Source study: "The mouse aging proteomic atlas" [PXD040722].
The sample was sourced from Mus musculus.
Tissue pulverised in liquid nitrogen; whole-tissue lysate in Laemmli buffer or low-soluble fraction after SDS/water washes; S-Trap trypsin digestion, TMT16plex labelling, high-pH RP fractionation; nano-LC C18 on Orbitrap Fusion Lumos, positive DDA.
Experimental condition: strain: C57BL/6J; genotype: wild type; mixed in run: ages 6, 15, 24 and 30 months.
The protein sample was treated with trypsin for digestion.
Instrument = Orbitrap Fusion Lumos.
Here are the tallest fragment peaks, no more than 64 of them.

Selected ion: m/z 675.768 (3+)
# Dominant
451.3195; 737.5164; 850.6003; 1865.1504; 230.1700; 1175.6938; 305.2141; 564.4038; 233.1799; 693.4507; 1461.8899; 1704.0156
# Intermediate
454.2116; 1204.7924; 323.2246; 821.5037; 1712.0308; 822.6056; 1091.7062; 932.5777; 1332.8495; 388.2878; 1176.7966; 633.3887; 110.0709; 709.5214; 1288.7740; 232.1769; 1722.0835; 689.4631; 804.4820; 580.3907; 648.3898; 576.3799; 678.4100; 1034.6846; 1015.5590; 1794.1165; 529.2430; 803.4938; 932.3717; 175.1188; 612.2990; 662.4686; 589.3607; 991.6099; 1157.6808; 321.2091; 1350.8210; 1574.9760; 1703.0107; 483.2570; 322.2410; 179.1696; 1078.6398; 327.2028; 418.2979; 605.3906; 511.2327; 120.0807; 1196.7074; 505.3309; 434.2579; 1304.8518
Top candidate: (+304.21)-K(+304.21)IPSGLQELK(+304.21)
Estimated probability: 99%
Chemical formula: C74[13C]21H164N16[15N]6O24
Calculated monoisotopic mass: 2024.2815 Da
Share of listed intensity explained: 56%
Cleavages seen: 9 of 9
Observed mass: 2024.282 Da
Stretches of unproven order: none
Fragment ions:
- tag ion, 305.2141
- y1, 451.3195
- internal PSGLQ, 483.2570
- y2, 564.4038
- internal PSGLQE, 612.2990
- y3, 693.4507
- a1, 709.5214
- b1, 737.5164
- y4-H2O, 803.4938
- y4-NH3, 804.4820
- y4, 821.5037
- a2, 822.6056
- b2, 850.6003
- y6, 991.6099
- b4, 1034.6846
- y7, 1078.6398
- b5, 1091.7062
- y8-H2O, 1157.6808
- y8, 1175.6938
- a6, 1176.7966
- b6, 1204.7924
- y9, 1288.7740
- a7, 1304.8518
- b7, 1332.8495
- b8, 1461.8899
- b9, 1574.9760